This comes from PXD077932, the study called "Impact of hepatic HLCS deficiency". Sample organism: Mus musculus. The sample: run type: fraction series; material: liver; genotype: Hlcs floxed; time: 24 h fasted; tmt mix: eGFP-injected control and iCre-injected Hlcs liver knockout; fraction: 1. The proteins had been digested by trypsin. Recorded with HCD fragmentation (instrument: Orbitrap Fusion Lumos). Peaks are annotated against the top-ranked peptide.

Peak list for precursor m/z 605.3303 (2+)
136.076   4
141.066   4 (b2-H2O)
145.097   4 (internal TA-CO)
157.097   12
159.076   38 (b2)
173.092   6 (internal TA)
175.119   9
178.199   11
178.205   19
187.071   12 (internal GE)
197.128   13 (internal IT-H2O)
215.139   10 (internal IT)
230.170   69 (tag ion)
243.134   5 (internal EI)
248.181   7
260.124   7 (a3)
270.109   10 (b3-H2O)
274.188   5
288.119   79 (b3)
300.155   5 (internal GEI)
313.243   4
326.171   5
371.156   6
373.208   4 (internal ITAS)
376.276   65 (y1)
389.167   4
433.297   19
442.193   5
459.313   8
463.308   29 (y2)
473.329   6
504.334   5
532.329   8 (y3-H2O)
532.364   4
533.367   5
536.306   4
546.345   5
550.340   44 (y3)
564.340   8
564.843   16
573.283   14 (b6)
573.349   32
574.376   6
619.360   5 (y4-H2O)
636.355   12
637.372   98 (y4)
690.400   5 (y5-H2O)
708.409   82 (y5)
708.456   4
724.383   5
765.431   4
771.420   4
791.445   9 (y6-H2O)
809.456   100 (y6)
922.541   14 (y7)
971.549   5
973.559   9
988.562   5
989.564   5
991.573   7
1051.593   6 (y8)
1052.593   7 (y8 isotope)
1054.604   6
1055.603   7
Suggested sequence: TGEITASSSK(tmt)
Estimated confidence: high, 99%
Theoretical neutral mass: 1208.6451 Da | Error: +0.8 ppm | Intensity explained: 73% | Bonds covered: 8 of 9 | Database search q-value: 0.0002